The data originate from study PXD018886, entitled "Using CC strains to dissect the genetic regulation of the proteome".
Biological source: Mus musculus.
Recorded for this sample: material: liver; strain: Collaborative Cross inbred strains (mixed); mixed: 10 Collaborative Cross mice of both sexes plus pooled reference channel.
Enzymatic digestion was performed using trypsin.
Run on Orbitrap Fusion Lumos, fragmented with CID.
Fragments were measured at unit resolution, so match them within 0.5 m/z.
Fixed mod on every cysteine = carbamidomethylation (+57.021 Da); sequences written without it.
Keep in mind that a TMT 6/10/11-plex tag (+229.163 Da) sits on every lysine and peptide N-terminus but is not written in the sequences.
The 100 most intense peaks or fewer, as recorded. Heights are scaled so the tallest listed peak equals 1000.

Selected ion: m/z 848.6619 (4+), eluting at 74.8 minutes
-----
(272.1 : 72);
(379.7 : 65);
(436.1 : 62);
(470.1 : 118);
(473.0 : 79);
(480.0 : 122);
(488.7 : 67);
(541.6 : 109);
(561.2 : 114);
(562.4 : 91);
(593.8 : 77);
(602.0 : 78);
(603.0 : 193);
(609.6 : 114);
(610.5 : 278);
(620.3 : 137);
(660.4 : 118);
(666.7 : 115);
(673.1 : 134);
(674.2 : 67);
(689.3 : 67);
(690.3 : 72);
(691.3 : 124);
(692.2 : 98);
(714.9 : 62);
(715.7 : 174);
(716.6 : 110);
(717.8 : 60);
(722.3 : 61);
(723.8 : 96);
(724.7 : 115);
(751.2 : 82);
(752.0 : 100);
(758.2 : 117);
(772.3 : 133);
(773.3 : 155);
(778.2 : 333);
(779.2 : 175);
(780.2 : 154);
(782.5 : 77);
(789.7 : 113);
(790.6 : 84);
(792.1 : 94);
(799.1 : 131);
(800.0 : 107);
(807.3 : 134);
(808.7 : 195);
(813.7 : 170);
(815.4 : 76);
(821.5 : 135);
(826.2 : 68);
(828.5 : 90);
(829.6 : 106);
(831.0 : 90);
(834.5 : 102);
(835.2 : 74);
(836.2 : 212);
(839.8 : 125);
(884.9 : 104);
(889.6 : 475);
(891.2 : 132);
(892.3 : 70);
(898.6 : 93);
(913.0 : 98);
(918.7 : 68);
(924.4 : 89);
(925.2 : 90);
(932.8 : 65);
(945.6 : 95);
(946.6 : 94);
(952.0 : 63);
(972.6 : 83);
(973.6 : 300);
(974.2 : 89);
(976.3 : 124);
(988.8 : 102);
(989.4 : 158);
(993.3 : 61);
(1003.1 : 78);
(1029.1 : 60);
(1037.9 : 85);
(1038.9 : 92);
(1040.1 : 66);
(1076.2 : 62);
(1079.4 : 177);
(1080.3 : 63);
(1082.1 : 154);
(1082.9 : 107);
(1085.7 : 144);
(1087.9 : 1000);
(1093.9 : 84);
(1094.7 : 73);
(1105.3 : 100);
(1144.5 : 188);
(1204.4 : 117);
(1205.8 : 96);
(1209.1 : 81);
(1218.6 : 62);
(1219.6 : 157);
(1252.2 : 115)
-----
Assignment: SMLQSLSQN[Deamidated]PDLAAQMQNPDTLSAM[Oxidation]SNPR [doubtful] / SMLQSLSQNPDLAAQMQNPDTLSAM[Oxidation]SNPR selected as M+1 [doubtful] / SMLQSLSQNPDLAAQ[Deamidated]MQNPDTLSAM[Oxidation]SNPR [doubtful] / SMLQSLSQ[Deamidated]NPDLAAQMQNPDTLSAM[Oxidation]SNPR [doubtful]
Protein's organism: Mus musculus
Peak annotations for the first candidate: b6 = 889.6 | y7 = 778.2 | b16++ = 973.6 | y21++ = 1144.5 | y7 iso1 = 779.2 | b9 = 1219.6 | y5 = 620.3 | y6 = 691.3 | y11 = 1204.4 | y23++ = 1252.2 | b3 = 561.2 | y14++ = 789.7 | y17++ = 924.4 | y4 = 473.0 | y2 = 272.1 | b4 = 689.3